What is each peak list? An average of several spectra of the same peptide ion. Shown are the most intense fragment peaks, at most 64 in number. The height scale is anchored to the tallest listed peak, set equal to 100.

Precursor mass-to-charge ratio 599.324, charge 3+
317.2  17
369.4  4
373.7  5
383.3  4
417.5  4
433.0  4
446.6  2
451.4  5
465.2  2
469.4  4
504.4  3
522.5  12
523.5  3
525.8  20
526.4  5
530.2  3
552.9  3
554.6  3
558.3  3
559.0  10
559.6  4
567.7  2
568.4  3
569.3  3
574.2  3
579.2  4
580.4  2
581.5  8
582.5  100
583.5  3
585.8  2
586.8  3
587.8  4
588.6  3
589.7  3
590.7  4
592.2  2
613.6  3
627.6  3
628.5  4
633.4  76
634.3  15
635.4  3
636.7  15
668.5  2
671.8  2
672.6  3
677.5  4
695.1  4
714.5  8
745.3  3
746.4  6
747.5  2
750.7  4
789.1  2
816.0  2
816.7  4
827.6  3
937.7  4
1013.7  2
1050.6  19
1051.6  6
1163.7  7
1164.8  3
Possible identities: {"(+304.21)-DLQFELIPVDM(+15.99)R": 0.90}
Modifications: an iTRAQ 8-plex tag on the N-terminus and oxidation on M11; Theoretical neutral mass: 1794.9493 Da; Explained intensity: 56%; Bonds covered: 4 of 11; Protein: Glutathione S-transferase F8, chloroplastic (GSTF8, Q96266); Protein positions: 74-85; Species: Arabidopsis thaliana; Order not shown by the fragments: D1-Q3, F4-E5, P8-R12
Peak identities: 317.2 y5++, 746.4 y6, 373.7 y6++, 568.4 y9++, 937.7 b5, 1050.6 b6, 525.8 b6++, 1163.7 b7, 582.5 b7++, 633.4 y5 or a3, 747.5 y6 isotope, 1051.6 b6 isotope, 1164.8 b7 isotope

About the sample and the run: The sample material stems from Arabidopsis thaliana. Fragmented by CID. Fragment tolerance: 0.5 m/z.